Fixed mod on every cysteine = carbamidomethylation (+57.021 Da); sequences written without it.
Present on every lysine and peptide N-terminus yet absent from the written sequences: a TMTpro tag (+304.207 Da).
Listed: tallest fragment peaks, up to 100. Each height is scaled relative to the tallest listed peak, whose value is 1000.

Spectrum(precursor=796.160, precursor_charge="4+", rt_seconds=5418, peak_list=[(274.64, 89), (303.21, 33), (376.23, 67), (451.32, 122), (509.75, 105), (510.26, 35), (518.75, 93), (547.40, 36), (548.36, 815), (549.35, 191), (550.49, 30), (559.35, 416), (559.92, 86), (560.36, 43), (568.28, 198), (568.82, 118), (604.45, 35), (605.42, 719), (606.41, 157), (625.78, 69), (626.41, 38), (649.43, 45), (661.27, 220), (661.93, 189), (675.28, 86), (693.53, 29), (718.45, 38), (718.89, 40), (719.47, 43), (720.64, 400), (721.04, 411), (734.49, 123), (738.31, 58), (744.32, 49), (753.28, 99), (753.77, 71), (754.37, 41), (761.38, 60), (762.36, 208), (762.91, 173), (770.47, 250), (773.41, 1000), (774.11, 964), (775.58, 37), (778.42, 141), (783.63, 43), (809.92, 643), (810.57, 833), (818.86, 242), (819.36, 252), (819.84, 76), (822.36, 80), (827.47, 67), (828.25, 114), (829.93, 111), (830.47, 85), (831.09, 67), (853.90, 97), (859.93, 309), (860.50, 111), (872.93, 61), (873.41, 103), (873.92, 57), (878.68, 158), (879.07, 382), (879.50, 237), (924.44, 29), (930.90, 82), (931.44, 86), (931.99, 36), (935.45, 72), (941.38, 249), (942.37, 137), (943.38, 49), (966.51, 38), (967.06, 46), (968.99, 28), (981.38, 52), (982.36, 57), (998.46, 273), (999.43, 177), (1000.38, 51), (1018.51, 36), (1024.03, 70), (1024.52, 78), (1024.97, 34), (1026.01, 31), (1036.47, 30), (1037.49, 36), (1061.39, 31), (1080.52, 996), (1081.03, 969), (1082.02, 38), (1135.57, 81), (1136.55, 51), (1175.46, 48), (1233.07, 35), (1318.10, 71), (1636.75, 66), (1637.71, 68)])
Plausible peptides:
1. APADFETVDADSIPANMEGLDIGPK, 99%
Bond coverage: 13 of 24
Observed mass: 3180.611 Da
What each peak is: y(1) = 451.32; y(2) = 548.36; y(2)^2 = 274.64; y(3) = 605.42; y(3)^2 = 303.21; y(4) = 718.45; y(12)^2 = 773.41; y(13)^2 = 829.93; y(14)^2 = 873.41; y(15)^2 = 931.44; y(16)^2 = 966.51; y(17)^2 = 1024.03; b(1) = 376.23; b(6) = 935.45; b(7) = 1036.47; b(7)^2 = 518.75; b(8) = 1135.57; b(8)^2 = 568.28; b(12)^2 = 762.36; b(13) = 1636.75; b(13)^2 = 819.36; b(7)-18 = 1018.51; b(12)-18^2 = 753.28; b(13)-18^2 = 809.92; b(18)-18^2 = 1081.03; a(5) = 778.42; y(2) M+1 = 549.35; y(3) M+1 = 606.41; b(8) M+1 = 1136.55; b(13) M+1 = 1637.71

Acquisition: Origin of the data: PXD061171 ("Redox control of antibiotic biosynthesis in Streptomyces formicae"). Source species: Streptomyces formicae. Sample conditions: material: whole-cell biomass; medium: SFM agar; time: 5 days growth. Digestion protease: trypsin. The instrument in this experiment was Orbitrap Eclipse; ions were fragmented by CID. Fragment tolerance: 0.5 m/z.